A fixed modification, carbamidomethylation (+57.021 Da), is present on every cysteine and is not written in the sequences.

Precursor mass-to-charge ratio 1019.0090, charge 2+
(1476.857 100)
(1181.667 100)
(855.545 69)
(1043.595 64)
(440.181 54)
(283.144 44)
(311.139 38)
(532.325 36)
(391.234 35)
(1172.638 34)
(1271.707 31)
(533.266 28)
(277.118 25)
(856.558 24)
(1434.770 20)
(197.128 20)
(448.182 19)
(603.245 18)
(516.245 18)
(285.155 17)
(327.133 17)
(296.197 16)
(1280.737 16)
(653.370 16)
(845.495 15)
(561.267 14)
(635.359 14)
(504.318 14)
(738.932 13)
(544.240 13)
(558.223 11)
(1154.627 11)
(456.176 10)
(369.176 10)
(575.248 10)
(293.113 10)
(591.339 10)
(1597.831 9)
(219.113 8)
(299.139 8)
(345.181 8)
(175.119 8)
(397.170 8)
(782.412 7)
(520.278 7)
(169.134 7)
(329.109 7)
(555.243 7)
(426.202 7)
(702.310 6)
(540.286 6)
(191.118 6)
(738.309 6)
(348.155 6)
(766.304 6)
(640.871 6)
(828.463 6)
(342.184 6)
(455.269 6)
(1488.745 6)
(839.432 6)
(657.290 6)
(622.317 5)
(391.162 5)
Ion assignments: 391.234 y3; 504.318 y4; 635.359 y5; 845.495 y7; 1043.595 y9; 1172.638 y10; 1271.707 y11; 1434.770 y12; 1597.831 y13; 311.139 b2; 440.181 b3; 603.245 b4; 766.304 b5; 828.463 y7-NH3; 1154.627 y10-H2O; 283.144 a2; 575.248 a4; 738.309 a5; 342.184 internal PIM; 426.202 internal YYV; 455.269 internal PIML; 456.176 internal EYY; 540.286 internal PTPIM; 555.243 internal EYYV; 653.370 internal PTPIML
Top hit: YFEYYVEPTPIMLPFK - 99%
Mods: none
Calculated mass: 2036.0005 Da
Matched intensity: 41%
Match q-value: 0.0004
Neutral mass: 2036.003 Da

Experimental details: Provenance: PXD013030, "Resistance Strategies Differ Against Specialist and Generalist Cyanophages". Experimental condition: organism: Synechococcus; treatment: cyanophage infection. Proteins were proteolysed with trypsin. The mass spectrometer used was Q Exactive, with HCD as the fragmentation method.